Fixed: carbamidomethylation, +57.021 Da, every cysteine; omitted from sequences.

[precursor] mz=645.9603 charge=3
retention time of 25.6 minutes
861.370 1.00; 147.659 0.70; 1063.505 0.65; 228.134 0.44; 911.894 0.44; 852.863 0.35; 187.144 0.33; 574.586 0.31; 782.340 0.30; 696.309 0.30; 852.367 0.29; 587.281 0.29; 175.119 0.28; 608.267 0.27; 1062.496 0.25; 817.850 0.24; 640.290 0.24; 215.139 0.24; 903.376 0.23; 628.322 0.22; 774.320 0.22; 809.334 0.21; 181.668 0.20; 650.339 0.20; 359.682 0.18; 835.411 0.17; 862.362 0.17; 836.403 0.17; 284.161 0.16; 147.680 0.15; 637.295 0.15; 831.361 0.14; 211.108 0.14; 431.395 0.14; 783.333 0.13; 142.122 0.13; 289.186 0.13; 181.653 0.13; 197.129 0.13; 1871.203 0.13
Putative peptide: LTSAGDDAERSDEEERR - strong
Modified residues: none
Formula: C74H122N26O35
Theoretical neutral mass: 1934.8566 Da
Precursor error: +1.3 ppm
Share of listed intensity explained: 52%
Backbone bonds with an ion: 7 of 16
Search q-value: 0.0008
Neutral mass: 1934.859 Da
Order not shown by the fragments: G5-D6, D7-D12, E13-R16
Interpreted peaks: 861.370 -> y15^2; 911.894 -> y16^2; 852.863 -> y15-NH3^2; 187.144 -> a2; 574.586 -> y15^3; 782.340 -> y13^2; 696.309 -> y11^2; 852.367 -> y15-H2O^2; 175.119 -> y1; 608.267 -> y16^3; 817.850 -> y14^2; 640.290 -> prec-NH3^3; 215.139 -> b2; 903.376 -> y7-NH3; 809.334 -> y14-NH3^2; 359.682 -> y5^2; 284.161 -> b3-H2O; 197.129 -> b2-H2O

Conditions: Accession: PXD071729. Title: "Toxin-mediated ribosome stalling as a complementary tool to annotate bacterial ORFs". The sample under study is from Mycobacterium tuberculosis H37Rv. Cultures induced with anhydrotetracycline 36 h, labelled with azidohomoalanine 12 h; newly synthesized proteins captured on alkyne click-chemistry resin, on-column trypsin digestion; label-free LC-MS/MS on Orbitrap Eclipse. enzyme=trypsin. The mass spectrometer used for acquisition was Orbitrap Eclipse.